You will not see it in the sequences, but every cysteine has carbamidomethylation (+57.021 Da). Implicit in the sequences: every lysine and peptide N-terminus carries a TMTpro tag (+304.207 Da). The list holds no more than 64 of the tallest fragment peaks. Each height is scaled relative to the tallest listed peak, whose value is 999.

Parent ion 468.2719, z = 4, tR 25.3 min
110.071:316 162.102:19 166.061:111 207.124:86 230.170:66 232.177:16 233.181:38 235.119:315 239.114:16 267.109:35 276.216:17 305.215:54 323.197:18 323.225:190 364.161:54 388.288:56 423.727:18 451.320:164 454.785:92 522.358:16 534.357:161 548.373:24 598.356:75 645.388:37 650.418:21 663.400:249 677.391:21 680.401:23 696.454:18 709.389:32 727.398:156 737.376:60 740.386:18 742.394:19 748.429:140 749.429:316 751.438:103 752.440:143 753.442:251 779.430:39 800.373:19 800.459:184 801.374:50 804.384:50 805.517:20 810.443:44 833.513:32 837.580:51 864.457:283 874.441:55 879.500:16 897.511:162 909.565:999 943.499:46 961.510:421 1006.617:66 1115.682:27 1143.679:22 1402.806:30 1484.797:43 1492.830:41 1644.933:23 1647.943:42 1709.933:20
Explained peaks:
- 110.071: H immonium
- 207.124: internal PH-CO
- 235.119: internal PH
- 239.114: internal HE-CO
- 267.109: internal HE
- 305.215: whole tag
- 364.161: internal PHE
- 423.727: y4-H2O++
- 451.320: y1
- 534.357: y2-CH4SO
- 598.356: y2
- 663.400: y3-CH4SO
- 709.389: y3-H2O
- 727.398: y3
- 800.459: y4-CH4SO
- 864.457: y4
- 897.511: y5-CH4SO
- 909.565: b3
- 943.499: y5-H2O
- 961.510: y5
- 1006.617: b4
- 1115.682: a5
- 1143.679: b5
Match: KGDPHEM(+15.99)K
Assignment confidence: 0.99
Theoretical neutral mass: 1869.0600 Da
Error: -0.8 ppm
Share of listed intensity explained: 62%
Bond coverage: 5 of 7
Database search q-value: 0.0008
Order not shown by the fragments: K1-D3

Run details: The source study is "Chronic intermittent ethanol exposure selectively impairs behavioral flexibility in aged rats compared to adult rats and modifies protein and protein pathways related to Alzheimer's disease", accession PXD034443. The biological source of the sample is Rattus norvegicus. Conditions of this sample: material: hippocampus; time: aged (70 weeks old at start); tmt mix: ethanol gavage and water gavage rats; fraction: 6. Digestion enzyme: trypsin. Analysis was carried out on Q Exactive HF.